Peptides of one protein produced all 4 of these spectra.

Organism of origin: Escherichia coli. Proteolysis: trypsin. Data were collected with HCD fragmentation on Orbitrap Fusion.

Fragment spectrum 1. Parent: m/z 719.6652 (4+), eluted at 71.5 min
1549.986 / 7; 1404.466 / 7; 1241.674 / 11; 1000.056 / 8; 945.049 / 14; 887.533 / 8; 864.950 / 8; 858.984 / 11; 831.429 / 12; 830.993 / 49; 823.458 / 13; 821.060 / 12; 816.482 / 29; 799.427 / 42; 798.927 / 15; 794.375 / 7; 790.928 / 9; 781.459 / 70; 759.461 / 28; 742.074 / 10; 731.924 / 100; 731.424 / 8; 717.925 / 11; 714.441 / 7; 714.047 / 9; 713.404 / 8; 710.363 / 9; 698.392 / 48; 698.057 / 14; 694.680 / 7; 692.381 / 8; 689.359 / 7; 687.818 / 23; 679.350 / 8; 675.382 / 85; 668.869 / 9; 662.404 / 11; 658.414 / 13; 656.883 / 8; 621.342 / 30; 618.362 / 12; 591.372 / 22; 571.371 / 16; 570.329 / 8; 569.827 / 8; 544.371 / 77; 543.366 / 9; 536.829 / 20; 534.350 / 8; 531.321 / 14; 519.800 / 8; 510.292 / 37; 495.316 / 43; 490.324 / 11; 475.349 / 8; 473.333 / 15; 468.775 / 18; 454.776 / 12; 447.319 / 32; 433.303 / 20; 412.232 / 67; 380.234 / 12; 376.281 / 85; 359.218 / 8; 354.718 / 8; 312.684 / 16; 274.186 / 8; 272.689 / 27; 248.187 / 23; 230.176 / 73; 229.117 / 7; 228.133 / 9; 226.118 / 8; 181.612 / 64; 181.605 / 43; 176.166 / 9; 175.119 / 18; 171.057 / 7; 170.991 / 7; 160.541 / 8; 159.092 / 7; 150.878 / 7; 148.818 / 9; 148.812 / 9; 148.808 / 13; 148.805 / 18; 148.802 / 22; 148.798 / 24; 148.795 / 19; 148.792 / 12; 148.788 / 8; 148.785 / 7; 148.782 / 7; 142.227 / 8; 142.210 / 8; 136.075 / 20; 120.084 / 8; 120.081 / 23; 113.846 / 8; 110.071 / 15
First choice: [+229.1629]-EADK[+229.1629]LGYNLVVLDSQNNPAK[+229.1629]
Posterior probability: 0.99
Labelled peaks: 376.281 y1+; 447.319 y2+; 544.371 y3+; 272.689 y3++; 658.414 y4+; 359.218 b1+; 536.829 b6++; 618.362 b7++; 675.382 b8++; 731.924 b9++; 781.459 b10++; 830.993 b11++; 887.533 b12++; 945.049 b13++; 698.392 y11-H2O++; 1241.674 b19-H2O++; 136.075 Imm-Y

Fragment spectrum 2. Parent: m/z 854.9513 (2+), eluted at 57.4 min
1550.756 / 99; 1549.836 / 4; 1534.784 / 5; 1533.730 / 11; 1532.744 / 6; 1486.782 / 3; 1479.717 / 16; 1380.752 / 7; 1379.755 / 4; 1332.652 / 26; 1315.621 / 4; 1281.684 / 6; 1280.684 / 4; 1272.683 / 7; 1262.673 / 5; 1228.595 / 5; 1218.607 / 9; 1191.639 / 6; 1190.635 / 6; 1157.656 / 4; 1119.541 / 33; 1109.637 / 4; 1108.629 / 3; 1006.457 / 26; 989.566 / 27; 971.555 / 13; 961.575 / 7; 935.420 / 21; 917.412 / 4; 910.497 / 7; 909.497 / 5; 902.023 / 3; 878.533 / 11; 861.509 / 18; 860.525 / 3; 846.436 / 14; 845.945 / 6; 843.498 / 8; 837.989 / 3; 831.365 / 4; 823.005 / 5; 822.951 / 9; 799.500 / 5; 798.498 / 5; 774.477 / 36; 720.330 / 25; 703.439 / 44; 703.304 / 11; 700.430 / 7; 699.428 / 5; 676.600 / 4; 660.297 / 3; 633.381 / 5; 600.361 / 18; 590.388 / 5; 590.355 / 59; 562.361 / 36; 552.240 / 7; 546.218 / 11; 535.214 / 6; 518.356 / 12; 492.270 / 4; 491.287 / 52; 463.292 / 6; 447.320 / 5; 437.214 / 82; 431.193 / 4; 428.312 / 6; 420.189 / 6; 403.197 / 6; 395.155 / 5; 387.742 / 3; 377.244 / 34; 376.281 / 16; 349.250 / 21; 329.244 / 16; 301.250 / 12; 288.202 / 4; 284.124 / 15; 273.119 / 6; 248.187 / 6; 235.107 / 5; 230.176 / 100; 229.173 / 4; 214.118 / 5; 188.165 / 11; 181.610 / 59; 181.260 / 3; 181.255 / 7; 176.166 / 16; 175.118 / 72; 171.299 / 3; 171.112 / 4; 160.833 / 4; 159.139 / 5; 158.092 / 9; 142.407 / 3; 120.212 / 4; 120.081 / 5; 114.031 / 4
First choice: [+229.1629]-FNVLASQPADFDR
Posterior probability: 0.99
Labelled peaks: 175.118 y1+; 437.214 y3+; 552.240 y4+; 720.330 y6+; 935.420 y8+; 1006.457 y9+; 1119.541 y10+; 1218.607 y11+; 1332.652 y12+; 377.244 b1+; 491.287 b2+; 590.355 b3+; 703.439 b4+; 774.477 b5+; 861.509 b6+; 989.566 b7+; 1157.656 b9+; 1272.683 b10+; 1534.784 b12+; 158.092 y1-NH3+; 273.119 y2-NH3+; 420.189 y3-NH3+; 535.214 y4-NH3+; 703.304 y6-NH3+; 831.365 y7-NH3+; 917.412 y8-H2O+; 1315.621 y12-NH3+; 843.498 b6-H2O+; 971.555 b7-H2O+; 349.250 a1+; 463.292 a2+; 562.361 a3+; 961.575 a7+; 845.945 p-H2O++; 846.436 p-NH3++; 214.118 NV internal; 284.124 PAD internal; 431.193 PADF internal; 546.218 PADFD internal; 120.081 Imm-F

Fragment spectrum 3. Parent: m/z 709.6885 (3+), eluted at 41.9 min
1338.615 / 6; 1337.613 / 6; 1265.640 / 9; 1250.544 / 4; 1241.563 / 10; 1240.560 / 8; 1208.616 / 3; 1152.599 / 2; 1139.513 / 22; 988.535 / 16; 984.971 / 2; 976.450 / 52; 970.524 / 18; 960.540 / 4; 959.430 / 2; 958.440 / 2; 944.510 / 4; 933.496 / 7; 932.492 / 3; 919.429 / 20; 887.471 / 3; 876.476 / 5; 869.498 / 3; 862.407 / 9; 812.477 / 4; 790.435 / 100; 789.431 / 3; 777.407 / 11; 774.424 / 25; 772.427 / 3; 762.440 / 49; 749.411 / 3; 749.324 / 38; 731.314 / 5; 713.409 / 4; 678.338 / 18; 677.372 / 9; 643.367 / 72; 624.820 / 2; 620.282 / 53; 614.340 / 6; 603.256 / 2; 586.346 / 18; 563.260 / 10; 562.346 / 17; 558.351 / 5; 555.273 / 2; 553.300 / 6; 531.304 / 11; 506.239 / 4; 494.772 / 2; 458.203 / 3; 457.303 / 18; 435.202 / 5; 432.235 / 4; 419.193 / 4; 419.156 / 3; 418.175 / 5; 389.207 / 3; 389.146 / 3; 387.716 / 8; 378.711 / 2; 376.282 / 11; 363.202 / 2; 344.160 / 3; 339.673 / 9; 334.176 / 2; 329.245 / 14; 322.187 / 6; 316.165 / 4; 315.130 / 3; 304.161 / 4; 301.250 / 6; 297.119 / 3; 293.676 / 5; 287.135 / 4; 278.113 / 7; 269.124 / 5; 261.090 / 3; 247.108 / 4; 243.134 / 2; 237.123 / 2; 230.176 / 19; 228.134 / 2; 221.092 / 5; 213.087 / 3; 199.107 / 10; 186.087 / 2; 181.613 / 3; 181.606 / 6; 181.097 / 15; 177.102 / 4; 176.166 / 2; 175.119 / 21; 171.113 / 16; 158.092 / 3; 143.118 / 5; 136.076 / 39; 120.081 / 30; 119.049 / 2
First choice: [+229.1629]-SDVM[+15.9949]VVGFDGTPDGEK[+229.1629]
Posterior probability: 0.90
Labelled peaks: 376.282 y1+; 562.346 y3+; 677.372 y4+; 774.424 y5+; 387.716 y5++; 932.492 y7+; 432.235 b2+; 531.304 b3+; 678.338 b4+; 777.407 b5+; 876.476 b6+; 933.496 b7+; 378.711 y5-H2O++; 614.340 b4-CH4SO+; 713.409 b5-CH4SO+; 812.477 b6-CH4SO+; 869.498 b7-CH4SO+; 749.411 a5+; 120.081 Imm-F

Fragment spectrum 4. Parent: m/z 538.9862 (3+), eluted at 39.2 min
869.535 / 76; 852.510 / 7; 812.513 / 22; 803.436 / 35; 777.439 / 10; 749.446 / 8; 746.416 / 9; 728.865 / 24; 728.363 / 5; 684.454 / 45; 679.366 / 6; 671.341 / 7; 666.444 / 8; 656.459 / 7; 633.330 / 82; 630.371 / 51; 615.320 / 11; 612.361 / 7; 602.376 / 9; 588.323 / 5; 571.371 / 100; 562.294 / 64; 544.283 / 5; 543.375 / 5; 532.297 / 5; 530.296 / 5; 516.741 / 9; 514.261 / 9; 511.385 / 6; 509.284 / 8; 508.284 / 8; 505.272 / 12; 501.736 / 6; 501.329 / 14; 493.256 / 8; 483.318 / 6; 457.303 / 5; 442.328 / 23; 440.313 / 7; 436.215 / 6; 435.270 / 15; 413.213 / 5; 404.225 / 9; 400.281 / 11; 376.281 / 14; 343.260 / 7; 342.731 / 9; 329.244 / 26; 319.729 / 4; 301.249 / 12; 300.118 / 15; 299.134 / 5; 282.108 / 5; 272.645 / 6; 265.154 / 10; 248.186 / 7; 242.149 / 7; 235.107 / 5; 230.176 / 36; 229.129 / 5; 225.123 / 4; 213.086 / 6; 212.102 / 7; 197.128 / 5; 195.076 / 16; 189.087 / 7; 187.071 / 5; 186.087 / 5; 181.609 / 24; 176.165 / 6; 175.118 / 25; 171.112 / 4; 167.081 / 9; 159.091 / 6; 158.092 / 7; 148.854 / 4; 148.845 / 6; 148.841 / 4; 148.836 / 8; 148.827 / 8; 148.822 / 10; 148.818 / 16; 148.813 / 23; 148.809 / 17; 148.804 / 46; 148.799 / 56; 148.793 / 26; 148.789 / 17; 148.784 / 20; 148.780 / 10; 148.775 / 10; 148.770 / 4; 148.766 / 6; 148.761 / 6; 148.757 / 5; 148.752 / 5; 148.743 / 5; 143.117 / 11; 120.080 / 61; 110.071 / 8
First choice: [+229.1629]-VIELQGIAGTSAAR
Posterior probability: 0.99
Labelled peaks: 175.118 y1+; 404.225 y4+; 505.272 y5+; 562.294 y6+; 633.330 y7+; 746.416 y8+; 803.436 y9+; 329.244 b1+; 442.328 b2+; 571.371 b3+; 684.454 b4+; 812.513 b5+; 869.535 b6+; 158.092 y1-NH3+; 229.129 y2-NH3+; 544.283 y6-H2O+; 272.645 y6-H2O++; 615.320 y7-H2O+; 666.444 b4-H2O+; 852.510 b6-NH3+; 301.249 a1+; 543.375 a3+; 656.459 a4+; 242.149 GIA internal

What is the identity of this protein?
Ribose import binding protein RbsB (rbsB, P02925).

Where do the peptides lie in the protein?
EADKLGYNLVVLDSQNNPAK (51-70), VIELQGIAGTSAAR (151-164), FNVLASQPADFDR (179-191), SDVMVVGFDGTPDGEK (232-247).

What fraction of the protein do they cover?
covered=63; length=296 residues; coverage=21%